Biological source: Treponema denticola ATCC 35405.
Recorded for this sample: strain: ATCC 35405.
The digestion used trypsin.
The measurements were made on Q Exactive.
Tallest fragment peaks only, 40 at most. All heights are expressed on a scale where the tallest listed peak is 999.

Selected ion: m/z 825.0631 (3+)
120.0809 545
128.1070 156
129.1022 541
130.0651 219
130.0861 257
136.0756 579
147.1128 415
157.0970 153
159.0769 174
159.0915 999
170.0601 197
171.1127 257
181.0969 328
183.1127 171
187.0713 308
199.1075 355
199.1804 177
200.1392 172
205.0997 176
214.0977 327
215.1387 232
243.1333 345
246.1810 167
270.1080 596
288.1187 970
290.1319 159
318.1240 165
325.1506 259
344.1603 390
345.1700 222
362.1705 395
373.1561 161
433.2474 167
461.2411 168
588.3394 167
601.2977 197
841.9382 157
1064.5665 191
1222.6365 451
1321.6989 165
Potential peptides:
1) ADTMWWPTYVSASMTKEELVK, 90%
Formula: C112H169N25O34S2
Explained intensity: 69%
Backbone bonds with an ion: 8 of 20
Source protein: Hemin-binding protein B (hbpB, Q73L11)
Protein positions: 186-206
Precursor neutral mass: 2472.167 Da
Order taken from the database: A1-D2, M4-W6, P7-Y9, S11-A12, S13-L19
Peak assignments:
- 129.10: y1-H2O
- 130.09: y1-NH3
- 136.08: immonium Y
- 147.11: y1
- 159.08: a2
- 159.09: immonium W
- 171.11: internal-PT-CO
- 181.10: internal-PT-H2O
- 187.07: b2
- 199.11: internal-PT
- 215.14: internal-EL-CO
- 243.13: internal-EL
- 246.18: y2
- 270.11: b3-H2O
- 288.12: b3
- 344.16: internal-PTY-H2O
- 362.17: internal-PTY
- 461.24: internal-PTYV
- 841.94: y15^2+
- 1064.57: y9
- 1222.64: y11
- 1321.70: y12